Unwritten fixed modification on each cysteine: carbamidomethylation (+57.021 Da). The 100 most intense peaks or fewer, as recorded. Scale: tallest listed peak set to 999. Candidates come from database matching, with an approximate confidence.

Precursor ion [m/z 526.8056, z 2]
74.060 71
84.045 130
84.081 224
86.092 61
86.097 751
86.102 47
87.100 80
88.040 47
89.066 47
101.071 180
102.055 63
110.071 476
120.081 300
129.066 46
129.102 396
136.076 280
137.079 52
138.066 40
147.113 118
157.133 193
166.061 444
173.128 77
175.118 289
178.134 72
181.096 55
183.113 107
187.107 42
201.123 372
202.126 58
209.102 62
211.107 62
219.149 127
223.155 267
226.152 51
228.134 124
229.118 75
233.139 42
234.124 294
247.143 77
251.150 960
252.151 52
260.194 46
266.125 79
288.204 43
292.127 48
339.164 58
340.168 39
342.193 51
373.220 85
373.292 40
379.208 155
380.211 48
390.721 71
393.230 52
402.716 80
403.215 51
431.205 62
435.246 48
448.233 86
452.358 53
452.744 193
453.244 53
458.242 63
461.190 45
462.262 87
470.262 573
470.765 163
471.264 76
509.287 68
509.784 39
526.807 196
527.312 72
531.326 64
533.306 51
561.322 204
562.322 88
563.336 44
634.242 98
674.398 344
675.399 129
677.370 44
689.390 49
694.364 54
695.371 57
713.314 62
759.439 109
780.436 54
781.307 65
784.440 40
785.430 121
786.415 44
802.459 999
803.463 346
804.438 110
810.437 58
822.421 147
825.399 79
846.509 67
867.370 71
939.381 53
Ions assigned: 175.118 y1 | 288.204 y2 | 448.233 y3 | 561.322 y4 | 674.398 y5 | 802.459 y6 | 470.262 y7++ | 251.150 b2 | 379.208 b3 | 431.205 y3-NH3 | 785.430 y6-NH3 | 233.139 b2-H2O | 223.155 a2 | 526.807 prec++ | 266.125 int(HQ) | 84.045 immonium Q-NH3 | 86.097 immonium L/I | 101.071 immonium Q | 110.071 immonium H | 87.100 immonium L/I M+1 | 252.151 b2 M+1 | 380.211 b3 M+1 | 470.765 y7++ M+1 | 471.264 y7++ M+2 | 527.312 prec++ M+1 | 562.322 y4 M+1 | 675.399 y5 M+1 | 803.463 y6 M+1
Best candidate: LHQILCLR - confident
Chemical formula: C46H81N15O11S
Theoretical neutral mass: 1051.5961 Da
Precursor mass error: +0.5 ppm
Intensity explained: 51%
Bonds covered: 7 of 7
Protein: Paired amphipathic helix protein Sin3a (SIN3A, Q96ST3)
Location: 898-905
Species: Homo sapiens
Neutral mass: 1051.597 Da
Order not fixed by the main ion series: none

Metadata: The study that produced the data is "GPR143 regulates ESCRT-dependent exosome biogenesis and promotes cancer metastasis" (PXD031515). Material from Homo sapiens was analysed. Measurements were performed with Q Exactive as the instrument.